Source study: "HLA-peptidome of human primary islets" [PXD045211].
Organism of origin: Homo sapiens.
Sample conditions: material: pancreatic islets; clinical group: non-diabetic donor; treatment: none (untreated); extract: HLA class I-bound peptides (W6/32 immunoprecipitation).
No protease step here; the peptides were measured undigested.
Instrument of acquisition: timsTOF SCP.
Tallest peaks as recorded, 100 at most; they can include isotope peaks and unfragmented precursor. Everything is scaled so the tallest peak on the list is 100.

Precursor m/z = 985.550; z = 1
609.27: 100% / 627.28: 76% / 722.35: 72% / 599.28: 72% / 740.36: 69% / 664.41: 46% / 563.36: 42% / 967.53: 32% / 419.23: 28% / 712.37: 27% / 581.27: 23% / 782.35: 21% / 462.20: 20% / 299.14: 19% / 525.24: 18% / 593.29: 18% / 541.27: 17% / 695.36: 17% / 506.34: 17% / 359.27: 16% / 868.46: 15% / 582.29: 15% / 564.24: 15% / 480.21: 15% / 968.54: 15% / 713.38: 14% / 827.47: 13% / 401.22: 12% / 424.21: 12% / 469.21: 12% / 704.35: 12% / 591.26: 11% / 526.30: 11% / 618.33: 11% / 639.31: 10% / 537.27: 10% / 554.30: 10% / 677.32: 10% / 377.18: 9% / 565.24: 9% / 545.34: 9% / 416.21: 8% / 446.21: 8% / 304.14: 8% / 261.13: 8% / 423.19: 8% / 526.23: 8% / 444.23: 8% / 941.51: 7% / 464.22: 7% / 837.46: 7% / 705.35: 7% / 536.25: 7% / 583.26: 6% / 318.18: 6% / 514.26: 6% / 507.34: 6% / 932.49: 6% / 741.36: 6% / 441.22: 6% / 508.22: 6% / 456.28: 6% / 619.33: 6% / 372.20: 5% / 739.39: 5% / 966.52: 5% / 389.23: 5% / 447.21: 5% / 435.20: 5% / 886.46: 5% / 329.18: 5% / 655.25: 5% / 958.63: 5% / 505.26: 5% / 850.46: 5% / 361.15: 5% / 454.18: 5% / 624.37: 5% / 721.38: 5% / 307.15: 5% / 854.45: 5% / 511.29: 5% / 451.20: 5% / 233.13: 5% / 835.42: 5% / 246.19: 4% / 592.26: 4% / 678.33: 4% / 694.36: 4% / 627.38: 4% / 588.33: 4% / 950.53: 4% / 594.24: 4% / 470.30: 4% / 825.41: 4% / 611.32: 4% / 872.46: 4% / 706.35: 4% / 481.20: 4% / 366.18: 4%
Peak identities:
318.18: internal-GFI
359.27: y3
419.23: internal-TGFI
423.19: b4
462.20: b5-18
469.21: internal-YTGF
480.21: b5
506.34: y4
507.34: y4 M+1
563.36: y5
599.28: a6
609.27: b6-18
627.28: b6
664.41: y6
712.37: a7
713.38: a7 M+1
722.35: b7-18
740.36: b7
741.36: b7 M+1
827.47: y7
850.46: b8-18
868.46: b8
967.53: p-18
968.54: p-18 M+1
First choice: GTYTGFIKV
Reliability: high, 99%
Next best: none in contention
Mods: none | Calculated monoisotopic mass: 984.5280 Da | Explained intensity: 55% | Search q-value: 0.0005 | Source protein: Ras association domain-containing protein 5 (RASSF5, Q8WWW0) | Protein positions: 234-242 | Species: Homo sapiens | Order not shown by the fragments: G1-T2